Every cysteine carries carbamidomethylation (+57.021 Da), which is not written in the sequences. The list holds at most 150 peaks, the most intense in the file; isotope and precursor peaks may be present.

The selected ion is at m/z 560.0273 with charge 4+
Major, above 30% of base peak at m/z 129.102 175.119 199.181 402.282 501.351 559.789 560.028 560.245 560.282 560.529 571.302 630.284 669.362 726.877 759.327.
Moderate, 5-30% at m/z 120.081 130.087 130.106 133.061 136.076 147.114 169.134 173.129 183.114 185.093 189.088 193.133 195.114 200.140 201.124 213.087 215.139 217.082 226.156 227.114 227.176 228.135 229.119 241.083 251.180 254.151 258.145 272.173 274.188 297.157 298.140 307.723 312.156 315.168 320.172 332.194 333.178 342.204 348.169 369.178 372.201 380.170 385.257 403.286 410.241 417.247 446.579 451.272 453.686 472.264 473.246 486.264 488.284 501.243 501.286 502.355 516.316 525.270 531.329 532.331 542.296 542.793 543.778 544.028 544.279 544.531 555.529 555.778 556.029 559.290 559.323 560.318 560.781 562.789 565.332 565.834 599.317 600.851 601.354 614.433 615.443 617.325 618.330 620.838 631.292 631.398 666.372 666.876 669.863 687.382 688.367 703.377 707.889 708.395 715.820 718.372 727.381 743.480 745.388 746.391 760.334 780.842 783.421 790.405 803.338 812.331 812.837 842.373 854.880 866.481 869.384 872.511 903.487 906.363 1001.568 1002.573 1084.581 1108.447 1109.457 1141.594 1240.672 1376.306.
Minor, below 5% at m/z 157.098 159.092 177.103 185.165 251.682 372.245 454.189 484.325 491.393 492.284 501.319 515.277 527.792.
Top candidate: SRQEEEM(ox)MAKEEELVKVR [99%]
Molecular formula: C91H157N27O34S2
Monoisotopic mass: 2236.0828 Da
Error: -1.2 ppm
Matched intensity: 41%
Bonds covered: 15 of 17
Order not fixed by the main ion series: S1-Q3
Ions assigned: {"402.282": "y3", "560.282": "precursor++++ M+1", "501.351": "y4", "560.028": "precursor++++", "560.529": "precursor++++ M+2", "759.327": "b6", "175.119": "y1", "630.284": "b5", "560.781": "precursor++++ M+3", "565.332": "y9++", "544.028": "precursor-CH4SO++++", "600.851": "y10++", "544.279": "precursor-CH4SO++++ M+1", "274.188": "y2", "614.433": "y5", "544.531": "precursor-CH4SO++++ M+2", "1001.568": "y8", "906.363": "b7", "812.837": "b13++ M+1", "251.180": "y4++", "565.834": "y9++ M+1", "502.355": "y4 M+1", "601.354": "y10++ M+1", "501.243": "b4", "812.331": "b13++", "666.372": "y11++", "1002.573": "y8 M+1", "872.511": "y7", "380.170": "b6++", "342.204": "internal-ELV", "666.876": "y11++ M+1", "1108.447": "b9", "372.201": "b3", "743.480": "y6", "760.334": "b6 M+1", "307.723": "y5++", "631.292": "b5 M+1", "403.286": "y3 M+1", "555.778": "precursor-NH3++++", "1109.457": "b9 M+1", "453.686": "b7++", "555.529": "precursor-H2O++++", "501.286": "y8++", "193.133": "y3-NH3++", "556.029": "precursor-NH3++++ M+1", "385.257": "y3-NH3", "473.246": "a4", "227.114": "b2-NH3", "803.338": "b13-H2O++", "454.189": "b7++ M+1", "251.682": "y4++ M+1", "372.245": "y6++", "484.325": "y4-NH3", "492.284": "y8-H2O++"}

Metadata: This one is from Homo sapiens. Sample conditions: clinical group: histologically normal; time: fetal; material: liver; extract: basic reversed-phase peptide fractionation; method: basic reversed-phase fractionation, LTQ Orbitrap Elite; fraction: 12. Ions fragmented via HCD.